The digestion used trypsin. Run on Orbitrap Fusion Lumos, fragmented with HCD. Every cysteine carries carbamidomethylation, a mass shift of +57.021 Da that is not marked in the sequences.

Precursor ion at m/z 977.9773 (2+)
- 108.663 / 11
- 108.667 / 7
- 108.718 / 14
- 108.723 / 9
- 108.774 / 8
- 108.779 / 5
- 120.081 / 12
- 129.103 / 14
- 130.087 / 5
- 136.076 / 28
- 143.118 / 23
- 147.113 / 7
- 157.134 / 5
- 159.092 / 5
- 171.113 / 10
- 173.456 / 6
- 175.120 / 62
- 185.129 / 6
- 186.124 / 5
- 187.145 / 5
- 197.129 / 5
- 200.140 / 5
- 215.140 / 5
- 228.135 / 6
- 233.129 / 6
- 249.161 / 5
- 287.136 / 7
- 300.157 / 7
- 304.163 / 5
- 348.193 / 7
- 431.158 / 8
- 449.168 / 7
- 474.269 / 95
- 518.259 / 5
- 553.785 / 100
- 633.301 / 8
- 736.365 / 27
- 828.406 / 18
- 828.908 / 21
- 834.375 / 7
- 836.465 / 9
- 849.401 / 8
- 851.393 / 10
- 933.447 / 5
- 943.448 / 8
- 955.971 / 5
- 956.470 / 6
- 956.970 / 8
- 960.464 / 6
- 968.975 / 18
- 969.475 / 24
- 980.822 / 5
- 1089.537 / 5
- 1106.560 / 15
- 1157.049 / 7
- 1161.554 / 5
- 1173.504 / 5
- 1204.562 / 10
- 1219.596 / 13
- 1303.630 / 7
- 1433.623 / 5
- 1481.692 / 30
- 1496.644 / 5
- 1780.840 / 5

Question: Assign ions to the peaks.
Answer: {"y9²⁺": 553.785, "y4": 474.269, "y1": 175.120, "b13": 1481.692, "y6": 736.365, "prec-NH3²⁺": 969.475, "a2": 143.118, "y14²⁺ iso1": 828.908, "prec-H2O²⁺": 968.975, "y14²⁺": 828.406, "y9": 1106.560, "b11": 1219.596, "imm. F": 120.081, "y10-NH3": 1204.562, "b2": 171.113, "y7": 851.393, "b8": 849.401, "int. DFDA": 449.168, "int. TFV": 348.193, "b3": 300.157, "y11-NH3": 1303.630, "y2-NH3": 287.136, "y9-NH3": 1089.537, "b16": 1780.840, "y2": 304.163}

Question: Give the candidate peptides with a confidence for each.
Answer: GIESTFVDVRDFDAVER
Confidence: 99%

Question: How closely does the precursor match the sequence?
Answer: Theoretical m/z 977.9789; mass error -1.6 ppm.

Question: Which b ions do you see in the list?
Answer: b2, b3, b8, b11, b13 and b16.

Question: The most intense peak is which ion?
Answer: The signal at m/z 553.785 is annotated y9²⁺: the last 9 residues (VRDFDAVER), charge 2+.

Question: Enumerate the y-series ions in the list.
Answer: y1, y2, y4, y6, y7, y9 and y14.